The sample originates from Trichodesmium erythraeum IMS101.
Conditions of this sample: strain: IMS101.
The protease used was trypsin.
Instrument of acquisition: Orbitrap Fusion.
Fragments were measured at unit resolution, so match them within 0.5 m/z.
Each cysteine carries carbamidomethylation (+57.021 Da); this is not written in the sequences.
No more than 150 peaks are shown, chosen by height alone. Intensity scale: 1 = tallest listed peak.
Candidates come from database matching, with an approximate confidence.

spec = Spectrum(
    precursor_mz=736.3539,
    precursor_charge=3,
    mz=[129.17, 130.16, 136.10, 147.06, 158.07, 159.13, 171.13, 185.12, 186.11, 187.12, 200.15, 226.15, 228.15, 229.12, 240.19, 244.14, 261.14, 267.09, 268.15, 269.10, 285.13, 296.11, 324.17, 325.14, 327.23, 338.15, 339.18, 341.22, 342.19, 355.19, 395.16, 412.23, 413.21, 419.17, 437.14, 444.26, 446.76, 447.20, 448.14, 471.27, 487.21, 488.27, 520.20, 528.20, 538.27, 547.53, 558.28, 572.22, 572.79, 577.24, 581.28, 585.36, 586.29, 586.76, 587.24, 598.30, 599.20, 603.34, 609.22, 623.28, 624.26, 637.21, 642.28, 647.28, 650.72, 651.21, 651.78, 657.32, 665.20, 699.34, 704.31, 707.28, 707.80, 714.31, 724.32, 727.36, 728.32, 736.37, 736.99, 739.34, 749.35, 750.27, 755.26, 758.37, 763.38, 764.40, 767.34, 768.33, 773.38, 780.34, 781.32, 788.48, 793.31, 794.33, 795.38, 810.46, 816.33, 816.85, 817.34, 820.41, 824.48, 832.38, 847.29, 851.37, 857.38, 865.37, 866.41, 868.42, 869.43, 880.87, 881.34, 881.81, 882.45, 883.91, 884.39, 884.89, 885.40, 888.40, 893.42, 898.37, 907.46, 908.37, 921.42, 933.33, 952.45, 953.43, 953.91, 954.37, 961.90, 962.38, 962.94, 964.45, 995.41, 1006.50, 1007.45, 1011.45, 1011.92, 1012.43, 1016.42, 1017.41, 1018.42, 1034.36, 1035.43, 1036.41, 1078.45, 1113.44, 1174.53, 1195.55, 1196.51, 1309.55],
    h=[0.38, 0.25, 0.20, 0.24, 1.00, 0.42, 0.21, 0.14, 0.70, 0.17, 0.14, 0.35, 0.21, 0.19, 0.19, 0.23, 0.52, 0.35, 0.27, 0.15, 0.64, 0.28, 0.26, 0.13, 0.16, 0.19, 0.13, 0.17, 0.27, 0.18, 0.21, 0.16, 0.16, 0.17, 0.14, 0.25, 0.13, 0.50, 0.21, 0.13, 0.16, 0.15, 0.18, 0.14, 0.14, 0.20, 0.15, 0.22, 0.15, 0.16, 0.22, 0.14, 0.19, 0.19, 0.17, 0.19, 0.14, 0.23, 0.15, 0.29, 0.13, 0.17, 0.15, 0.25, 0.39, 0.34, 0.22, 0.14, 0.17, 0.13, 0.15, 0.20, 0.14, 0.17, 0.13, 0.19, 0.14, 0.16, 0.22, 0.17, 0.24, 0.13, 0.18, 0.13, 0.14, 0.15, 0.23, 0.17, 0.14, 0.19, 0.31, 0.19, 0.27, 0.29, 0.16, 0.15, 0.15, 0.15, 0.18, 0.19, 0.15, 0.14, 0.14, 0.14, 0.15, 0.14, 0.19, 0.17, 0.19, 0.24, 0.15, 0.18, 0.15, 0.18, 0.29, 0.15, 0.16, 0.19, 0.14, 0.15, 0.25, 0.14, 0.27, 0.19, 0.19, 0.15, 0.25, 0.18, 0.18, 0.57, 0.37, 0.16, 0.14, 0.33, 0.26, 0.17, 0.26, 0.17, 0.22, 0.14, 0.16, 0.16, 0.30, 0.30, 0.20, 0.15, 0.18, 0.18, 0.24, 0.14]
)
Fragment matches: 147.06 is y1, 261.14 is y2, 447.20 is y3, 647.28 is y5, 794.33 is y6, 907.46 is y7, 883.91 is y14(2+), 962.38 is y16(2+), 1011.45 is y17(2+), 186.11 is b2, 285.13 is b3, 342.19 is b4, 528.20 is b6, 642.28 is b7, 793.31 is b8, 921.42 is b9, 586.29 is b11(2+), 650.72 is b12(2+), 707.28 is b13(2+), 781.32 is b14(2+), 816.33 is b15(2+), 880.87 is b16(2+), 129.17 is y1-H2O, 244.14 is y2-NH3, 558.28 is y4-H2O, 267.09 is b3-H2O, 158.07 is a2, 324.17 is b4-H2O or y5(2+), 448.14 is y3 M+1, 795.38 is y6 M+1, 908.37 is y7 M+1
Best match: NAVGVSNEQLHEIFAEWNK and a sodium ion in place of a proton (+21.982 Da), position not fixed by the fragments 90%
Precursor neutral mass: 2206.040 Da